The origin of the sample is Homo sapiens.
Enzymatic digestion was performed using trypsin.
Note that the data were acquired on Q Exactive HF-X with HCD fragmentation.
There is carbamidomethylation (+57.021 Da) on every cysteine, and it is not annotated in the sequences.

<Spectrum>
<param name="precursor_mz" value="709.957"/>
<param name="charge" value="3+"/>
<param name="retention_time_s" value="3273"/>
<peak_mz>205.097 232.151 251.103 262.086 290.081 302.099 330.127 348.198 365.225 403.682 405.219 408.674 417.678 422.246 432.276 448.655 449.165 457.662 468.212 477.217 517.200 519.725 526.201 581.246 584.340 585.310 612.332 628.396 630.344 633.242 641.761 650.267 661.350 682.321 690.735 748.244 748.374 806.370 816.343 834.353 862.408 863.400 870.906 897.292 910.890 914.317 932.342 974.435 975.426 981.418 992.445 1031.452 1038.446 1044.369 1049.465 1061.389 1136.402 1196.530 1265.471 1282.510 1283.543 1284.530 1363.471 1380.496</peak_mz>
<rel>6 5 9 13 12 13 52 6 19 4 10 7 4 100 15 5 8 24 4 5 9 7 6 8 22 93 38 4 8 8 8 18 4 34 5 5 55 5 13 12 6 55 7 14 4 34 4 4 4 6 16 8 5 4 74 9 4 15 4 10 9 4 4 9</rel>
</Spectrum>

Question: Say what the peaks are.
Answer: 365.225 y3, 422.246 y4, 585.310 y5, 748.374 y6, 863.400 y7, 992.445 y8, 1049.465 y9, 1196.530 y10, 290.081 b2, 581.246 b4, 748.244 b5, 1265.471 b10, 633.242 b10^2, 1380.496 b11, 348.198 y3-NH3, 405.219 y4-NH3, 974.435 y8-H2O, 975.426 y8-NH3, 1031.452 y9-H2O, 870.906 y15-H3PO4^2, 910.890 y15-H2O^2, 650.267 b5-H3PO4, 834.353 b7-H3PO4, 914.317 b7-H2O, 417.678 b7-H3PO4^2, 457.662 b7-H2O^2, 981.418 b8-H3PO4, 1061.389 b8-H2O, 1038.446 b9-H3PO4, 519.725 b9-H3PO4^2, 1282.510 b11-H3PO4, 1363.471 b11-NH3, 641.761 b11-H3PO4^2, 262.086 a2, 205.097 int. FG, 302.099 int. GED, 330.127 int. R[Label:13C(6)]S[Phospho], 449.165 int. FGED

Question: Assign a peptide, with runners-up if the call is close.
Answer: CEER[Label:13C(6)]S[Phospho]PSFGEDYYGPSR[Label:13C(6)] (confidence 0.99)